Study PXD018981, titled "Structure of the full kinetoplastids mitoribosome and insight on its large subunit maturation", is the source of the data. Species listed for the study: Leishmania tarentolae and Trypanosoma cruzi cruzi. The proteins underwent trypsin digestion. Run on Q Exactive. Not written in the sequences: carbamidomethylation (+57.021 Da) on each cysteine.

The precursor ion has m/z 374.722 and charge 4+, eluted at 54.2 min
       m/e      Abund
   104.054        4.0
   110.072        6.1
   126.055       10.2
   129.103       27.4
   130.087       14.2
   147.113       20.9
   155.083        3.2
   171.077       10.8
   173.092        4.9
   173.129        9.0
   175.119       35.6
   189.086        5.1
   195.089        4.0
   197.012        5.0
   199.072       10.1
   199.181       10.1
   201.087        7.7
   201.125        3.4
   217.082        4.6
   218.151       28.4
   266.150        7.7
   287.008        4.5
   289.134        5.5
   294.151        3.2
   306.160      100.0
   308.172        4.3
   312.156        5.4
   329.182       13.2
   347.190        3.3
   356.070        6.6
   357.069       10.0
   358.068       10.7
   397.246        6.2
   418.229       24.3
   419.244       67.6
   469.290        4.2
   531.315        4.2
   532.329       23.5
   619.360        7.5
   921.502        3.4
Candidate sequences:
1) SLRRNPQLLAEAK | 0.99
Modified residues: none
Chemical formula: C64H114N22O19
Matched intensity: 27%
From protein: Uncharacterized protein (LtaPh_0305800, A0A640K7D3)
Residues: 199-211
Precursor neutral mass: 1494.859 Da
Order not shown by the fragments: S1-L2, R3-L8
Matched peaks:
  147.113 y1
  218.151 y2
  347.190 y3
  418.229 y4
  531.315 y5
  201.125 b2
  129.103 y1-H2O
  130.087 y1-NH3
  329.182 y3-H2O
  173.129 a2